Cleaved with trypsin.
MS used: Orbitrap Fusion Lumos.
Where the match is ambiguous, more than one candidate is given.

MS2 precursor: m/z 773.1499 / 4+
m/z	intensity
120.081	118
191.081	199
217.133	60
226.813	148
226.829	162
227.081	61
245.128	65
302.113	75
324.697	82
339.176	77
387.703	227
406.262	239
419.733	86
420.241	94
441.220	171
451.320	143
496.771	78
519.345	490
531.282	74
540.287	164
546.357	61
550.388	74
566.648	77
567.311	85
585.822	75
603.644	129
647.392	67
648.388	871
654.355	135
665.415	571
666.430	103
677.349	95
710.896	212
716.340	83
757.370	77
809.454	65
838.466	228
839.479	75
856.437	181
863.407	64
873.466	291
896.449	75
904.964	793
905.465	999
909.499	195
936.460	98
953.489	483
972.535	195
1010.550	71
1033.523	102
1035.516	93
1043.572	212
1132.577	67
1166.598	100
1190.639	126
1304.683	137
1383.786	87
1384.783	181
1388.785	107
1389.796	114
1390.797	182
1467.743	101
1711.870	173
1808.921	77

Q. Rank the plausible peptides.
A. (+304.21)-TLEW(+3.99)ATSSPPPFYNFAVVPHVHER 0.90

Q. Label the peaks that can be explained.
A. 905.465 y15^2+i | 648.388 b3 | 904.964 y15^2 | 519.345 b2 | 953.489 y16^2 | 873.466 y7 | 406.262 b1 | 838.466 b4 | 387.703 y6^2 | 1043.572 y9 | 909.499 b5 | 972.535 y8 | 856.437 y14^2 | 1711.870 y14 | 441.220 y3 | 540.287 y4 | 1304.683 y11 | 603.644 y15^3 | 1190.639 y10 | 120.081 imm F | 1467.743 y12 | 1166.598 b8-18 | 677.349 y5 | 716.340 PPPFYN internal | 1808.921 y15 | 339.176 y5^2 | 757.370 y6-17 | 896.449 y15-17^2 | 1010.550 b6 | 245.128 PF internal | 217.133 PF-28 internal